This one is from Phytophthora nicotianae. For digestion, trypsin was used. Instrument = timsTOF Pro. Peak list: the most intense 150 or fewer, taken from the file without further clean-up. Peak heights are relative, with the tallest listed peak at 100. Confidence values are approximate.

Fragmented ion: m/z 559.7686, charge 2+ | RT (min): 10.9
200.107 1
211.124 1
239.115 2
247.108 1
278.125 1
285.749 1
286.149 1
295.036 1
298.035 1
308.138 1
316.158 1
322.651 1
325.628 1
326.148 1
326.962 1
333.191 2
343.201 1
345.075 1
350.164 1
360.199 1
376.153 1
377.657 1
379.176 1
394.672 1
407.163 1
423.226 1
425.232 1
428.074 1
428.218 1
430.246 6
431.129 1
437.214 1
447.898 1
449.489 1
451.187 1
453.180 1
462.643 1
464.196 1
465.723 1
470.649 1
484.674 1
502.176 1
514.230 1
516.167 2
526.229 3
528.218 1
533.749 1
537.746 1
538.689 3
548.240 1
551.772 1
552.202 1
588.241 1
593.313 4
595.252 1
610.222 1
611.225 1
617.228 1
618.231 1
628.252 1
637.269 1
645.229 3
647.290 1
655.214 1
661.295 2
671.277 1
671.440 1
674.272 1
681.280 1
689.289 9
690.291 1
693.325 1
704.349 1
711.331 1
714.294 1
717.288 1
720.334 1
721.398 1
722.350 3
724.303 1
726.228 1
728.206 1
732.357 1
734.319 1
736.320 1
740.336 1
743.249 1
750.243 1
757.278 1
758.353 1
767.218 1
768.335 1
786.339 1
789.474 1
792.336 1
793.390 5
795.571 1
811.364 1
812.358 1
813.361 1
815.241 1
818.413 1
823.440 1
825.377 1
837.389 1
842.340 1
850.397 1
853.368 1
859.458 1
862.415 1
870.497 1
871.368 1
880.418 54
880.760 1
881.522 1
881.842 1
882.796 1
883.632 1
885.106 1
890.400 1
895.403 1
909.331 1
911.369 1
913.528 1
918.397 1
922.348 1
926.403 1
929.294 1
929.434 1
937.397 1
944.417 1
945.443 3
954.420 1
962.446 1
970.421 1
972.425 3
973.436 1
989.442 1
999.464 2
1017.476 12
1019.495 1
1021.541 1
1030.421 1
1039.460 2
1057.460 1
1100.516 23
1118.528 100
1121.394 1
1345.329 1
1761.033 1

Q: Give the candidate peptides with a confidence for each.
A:
* THSAEYPWK	99%

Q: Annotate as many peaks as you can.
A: 1118.528 prec; 880.418 y7; 1017.476 y8; 689.289 b6; 430.246 y3; 793.390 y6; 593.313 y4; 526.229 b5; 722.350 y5; 972.425 b8; 999.464 y8-H2O; 333.191 y2; 661.295 a6; 239.115 b2; 862.415 y7-H2O; 786.339 b7; 671.277 b6-H2O; 954.420 b8-H2O; 758.353 a7; 326.148 b3; 768.335 b7-H2O; 973.436 b8 isotope; 704.349 y5-H2O; 379.176 b4-H2O; 690.291 b6 isotope; 308.138 b3-H2O